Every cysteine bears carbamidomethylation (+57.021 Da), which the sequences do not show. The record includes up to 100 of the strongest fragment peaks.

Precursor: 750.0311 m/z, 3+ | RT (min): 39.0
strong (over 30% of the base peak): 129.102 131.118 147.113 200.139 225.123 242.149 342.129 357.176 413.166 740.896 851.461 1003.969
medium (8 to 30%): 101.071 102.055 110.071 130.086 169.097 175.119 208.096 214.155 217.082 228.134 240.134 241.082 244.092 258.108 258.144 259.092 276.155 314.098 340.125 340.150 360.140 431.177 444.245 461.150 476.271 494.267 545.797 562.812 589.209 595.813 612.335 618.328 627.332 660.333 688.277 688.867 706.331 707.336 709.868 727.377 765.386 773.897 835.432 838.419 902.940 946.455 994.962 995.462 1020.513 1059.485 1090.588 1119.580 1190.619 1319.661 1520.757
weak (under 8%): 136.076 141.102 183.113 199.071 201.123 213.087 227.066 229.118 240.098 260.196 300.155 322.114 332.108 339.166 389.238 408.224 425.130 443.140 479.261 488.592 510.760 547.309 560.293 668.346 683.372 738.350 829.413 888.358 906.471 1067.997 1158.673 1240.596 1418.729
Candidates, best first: {"LQDSEEQVEAVNAKCASLEK": 0.99}
PTMs: only the fixed ones
Molecular formula: C92H154N26O37S
Calculated monoisotopic mass: 2247.0689 Da
Error: +1.1 ppm
Explained intensity: 57%
Protein: Myosin-3 (MYH3, P11055)
Location: 1398-1417
Measured neutral mass: 2247.071 Da
Peak annotations: 242.149 [b2], 1003.969 [y18^2], 225.123 [b2-NH3], 129.102 [y1-H2O], 200.139 [int(AK)], 147.113 [y1], 357.176 [b3], 946.455 [y17^2], 838.419 [y15^2], 1020.513 [y9], 244.092 [int(QD)], 1319.661 [y12], 707.336 [y6], 1059.485 [y19-NH3^2], 1190.619 [y11], 660.333 [y12^2], 102.055 [imm. E], 709.868 [y13^2], 130.086 [y1-NH3], 228.134 [int(QV)], 773.897 [y14^2], 276.155 [y2], 314.098 [int(DSE-H2O)], 476.271 [y4], 902.940 [y16^2], 1119.580 [y10], 995.462 [y18-NH3^2], 258.144 [y2-H2O], 258.108 [int(EQ)], 101.071 [imm. Q], 241.082 [int(EE-H2O)], 214.155 [a2], 835.432 [y7], 595.813 [y11^2], 765.386 [y14-NH3^2], 461.150 [int(DSEE)], 259.092 [int(EE)], 217.082 [int(SE)], 340.150 [b3-NH3], 994.962 [y18-H2O^2], 510.760 [y9^2], 906.471 [y8], 332.108 [int(DSE)], 183.113 [int(SL-H2O)], 389.238 [y3], 1067.997 [y19^2], 1418.729 [y13], 199.071 [int(SE-H2O)], 240.098 [int(EQ-H2O)], 547.309 [y5], 829.413 [y15-H2O^2], 560.293 [y10^2], 300.155 [int(VEA)], 339.166 [b3-H2O], 201.123 [int(SL)], 229.118 [int(VE)]

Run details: Organism(s): Homo sapiens. Proteins were subjected to digestion with trypsin. Fragment ions were generated by HCD.